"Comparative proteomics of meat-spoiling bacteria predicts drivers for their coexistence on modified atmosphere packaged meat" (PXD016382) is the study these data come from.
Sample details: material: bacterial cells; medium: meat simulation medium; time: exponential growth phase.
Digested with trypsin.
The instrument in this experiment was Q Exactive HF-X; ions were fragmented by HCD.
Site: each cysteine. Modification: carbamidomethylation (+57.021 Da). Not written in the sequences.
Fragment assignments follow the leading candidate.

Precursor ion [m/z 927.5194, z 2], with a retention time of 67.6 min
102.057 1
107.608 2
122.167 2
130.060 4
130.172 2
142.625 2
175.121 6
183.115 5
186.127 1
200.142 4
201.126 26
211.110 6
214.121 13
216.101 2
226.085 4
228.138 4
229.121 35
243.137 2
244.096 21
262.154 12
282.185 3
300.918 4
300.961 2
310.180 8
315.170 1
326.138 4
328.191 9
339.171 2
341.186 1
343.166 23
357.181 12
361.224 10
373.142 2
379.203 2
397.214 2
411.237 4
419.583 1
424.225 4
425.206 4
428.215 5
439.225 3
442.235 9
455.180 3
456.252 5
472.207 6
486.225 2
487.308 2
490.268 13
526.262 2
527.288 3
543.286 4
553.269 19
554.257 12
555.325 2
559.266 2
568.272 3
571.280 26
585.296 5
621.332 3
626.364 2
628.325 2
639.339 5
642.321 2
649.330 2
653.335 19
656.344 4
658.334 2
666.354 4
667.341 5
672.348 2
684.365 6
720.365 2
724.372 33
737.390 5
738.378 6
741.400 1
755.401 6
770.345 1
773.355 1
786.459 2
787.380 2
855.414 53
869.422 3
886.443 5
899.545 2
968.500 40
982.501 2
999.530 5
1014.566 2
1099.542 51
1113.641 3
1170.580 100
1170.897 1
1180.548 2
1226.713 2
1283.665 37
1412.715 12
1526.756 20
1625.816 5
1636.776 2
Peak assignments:
* 175.121 = y(1)+
* 487.308 = y(4)+
* 786.459 = y(7)+
* 899.545 = y(8)+
* 1014.566 = y(9)+
* 1113.641 = y(10)+
* 1226.713 = y(11)+
* 228.138 = b(2)+
* 442.235 = b(4)+
* 628.325 = b(5)+
* 741.400 = b(6)+
* 211.110 = b(2)-NH3+
* 310.180 = b(3)-NH3+
* 424.225 = b(4)-H2O+
* 425.206 = b(4)-NH3+
* 724.372 = b(6)-NH3+
* 200.142 = a(2)+
* 102.057 = immonium E
Leading candidate: NIVDWLVDLGIEPSKR [0.85]; another sequence or form [0.15]
Monoisotopic mass: 1853.0047 Da
Mass error: +10.5 ppm
Intensity explained: 11%
Cleavages seen: 9 of 15
Organism: Carnobacterium divergens
Likely also present: EVVNEIAMLMAYEVSR, 2+, precursor 927.47. Ions: b(2)+ 229.121, y(2)+ 262.154, b(3)+ 328.191, y(3)+ 361.224, y(4)+ 490.268, b(5)+ 571.280, y(5)+ 653.335, b(6)+ 684.365, b(7)+ 755.401, y(7)+ 855.414, b(8)+ 886.443, y(8)+ 968.500, b(9)+ 999.530, y(9)+ 1099.542, y(10)+ 1170.580, y(11)+ 1283.665, y(12)+ 1412.715, y(13)+ 1526.756, y(14)+ 1625.816